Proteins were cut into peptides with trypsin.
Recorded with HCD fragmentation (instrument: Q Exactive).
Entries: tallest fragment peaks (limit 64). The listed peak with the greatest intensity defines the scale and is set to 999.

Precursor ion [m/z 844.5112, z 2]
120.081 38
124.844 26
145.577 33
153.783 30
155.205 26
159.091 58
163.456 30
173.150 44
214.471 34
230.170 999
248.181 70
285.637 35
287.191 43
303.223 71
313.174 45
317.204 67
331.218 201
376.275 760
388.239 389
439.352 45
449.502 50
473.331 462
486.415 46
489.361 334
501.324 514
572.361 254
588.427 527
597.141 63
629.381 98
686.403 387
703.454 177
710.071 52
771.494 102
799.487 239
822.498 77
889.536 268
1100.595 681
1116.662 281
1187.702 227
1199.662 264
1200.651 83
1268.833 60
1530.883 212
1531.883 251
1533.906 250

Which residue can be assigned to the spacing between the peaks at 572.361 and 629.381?
Delta = 57.020; match: glycine (G) (residue mass 57.021).

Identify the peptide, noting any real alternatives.
(+229.16)-TGIAGGLWDVLK(+229.16)
Confidence in the match: 99%
Competing matches: none close

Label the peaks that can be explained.
159.091 -> imm(W), 230.170 -> whole tag, 303.223 -> a1, 331.218 -> b1, 376.275 -> y1, 388.239 -> b2, 473.331 -> a3, 489.361 -> y2, 501.324 -> b3, 572.361 -> b4, 588.427 -> y3, 629.381 -> b5, 686.403 -> b6, 703.454 -> y4, 771.494 -> a7, 799.487 -> b7, 889.536 -> y5, 1100.595 -> b9, 1116.662 -> y8, 1187.702 -> y9, 1199.662 -> b10